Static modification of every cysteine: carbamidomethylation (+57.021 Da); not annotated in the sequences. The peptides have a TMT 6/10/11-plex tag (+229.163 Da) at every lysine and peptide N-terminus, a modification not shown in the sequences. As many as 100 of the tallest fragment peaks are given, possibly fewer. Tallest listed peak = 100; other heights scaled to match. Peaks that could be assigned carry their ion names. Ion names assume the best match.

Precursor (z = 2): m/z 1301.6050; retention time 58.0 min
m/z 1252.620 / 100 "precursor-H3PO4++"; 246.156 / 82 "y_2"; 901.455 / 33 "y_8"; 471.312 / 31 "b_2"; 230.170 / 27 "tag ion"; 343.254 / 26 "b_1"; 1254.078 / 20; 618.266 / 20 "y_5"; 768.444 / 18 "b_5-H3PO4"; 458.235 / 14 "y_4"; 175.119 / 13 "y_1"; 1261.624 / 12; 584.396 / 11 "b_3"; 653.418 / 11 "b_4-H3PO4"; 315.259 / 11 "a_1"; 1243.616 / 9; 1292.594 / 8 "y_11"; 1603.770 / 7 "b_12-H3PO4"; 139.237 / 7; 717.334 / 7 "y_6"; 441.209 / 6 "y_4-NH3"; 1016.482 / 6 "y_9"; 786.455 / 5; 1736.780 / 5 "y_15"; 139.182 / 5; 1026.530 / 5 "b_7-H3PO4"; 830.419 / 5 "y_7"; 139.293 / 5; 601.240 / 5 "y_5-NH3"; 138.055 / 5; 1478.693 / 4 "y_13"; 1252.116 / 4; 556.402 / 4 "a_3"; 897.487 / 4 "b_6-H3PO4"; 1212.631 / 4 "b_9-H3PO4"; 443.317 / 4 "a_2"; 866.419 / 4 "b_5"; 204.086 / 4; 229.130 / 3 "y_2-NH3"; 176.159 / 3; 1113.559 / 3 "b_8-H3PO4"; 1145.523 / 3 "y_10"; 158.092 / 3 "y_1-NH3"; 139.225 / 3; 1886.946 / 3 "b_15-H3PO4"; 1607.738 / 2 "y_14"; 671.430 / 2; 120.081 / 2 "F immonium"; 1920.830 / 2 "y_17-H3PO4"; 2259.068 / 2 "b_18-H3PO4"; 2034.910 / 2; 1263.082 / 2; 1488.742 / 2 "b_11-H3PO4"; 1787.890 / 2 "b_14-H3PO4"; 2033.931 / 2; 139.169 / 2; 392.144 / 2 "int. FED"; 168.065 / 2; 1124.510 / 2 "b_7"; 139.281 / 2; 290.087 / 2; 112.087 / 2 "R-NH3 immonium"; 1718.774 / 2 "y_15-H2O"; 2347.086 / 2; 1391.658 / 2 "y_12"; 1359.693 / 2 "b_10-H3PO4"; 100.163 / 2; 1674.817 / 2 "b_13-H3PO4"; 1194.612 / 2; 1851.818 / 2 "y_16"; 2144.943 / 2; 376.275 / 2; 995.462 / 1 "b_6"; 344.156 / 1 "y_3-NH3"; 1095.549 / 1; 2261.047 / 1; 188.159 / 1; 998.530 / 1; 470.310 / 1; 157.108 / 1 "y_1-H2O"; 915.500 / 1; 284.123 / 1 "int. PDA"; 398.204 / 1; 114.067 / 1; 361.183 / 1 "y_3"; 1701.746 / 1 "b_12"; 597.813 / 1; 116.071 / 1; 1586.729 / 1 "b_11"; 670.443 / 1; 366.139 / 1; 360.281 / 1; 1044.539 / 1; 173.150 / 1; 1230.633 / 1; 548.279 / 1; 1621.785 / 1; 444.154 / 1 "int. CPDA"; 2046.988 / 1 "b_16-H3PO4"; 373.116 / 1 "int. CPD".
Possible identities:
  LQLS(ph)DEESVFEDALVCPDAR, probability 0.99
Modifications: phosphorylation on S4 | Molecular formula: C105[13C]4H174N26[15N]O42PS | Monoisotopic mass: 2601.1873 Da | Error: +3.1 ppm | Intensity explained: 81% | Backbone bonds with an ion: 19 of 19 | From protein: Pleckstrin homology-like domain family B member 2 (Phldb2, Q8K1N2) | Precursor neutral mass: 2601.195 Da

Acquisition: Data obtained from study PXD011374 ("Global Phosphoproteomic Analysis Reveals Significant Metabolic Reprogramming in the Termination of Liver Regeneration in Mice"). Derived from Mus musculus. For digestion, trypsin was used. The measurements used Q Exactive Plus as the mass spectrometer and HCD for fragmentation.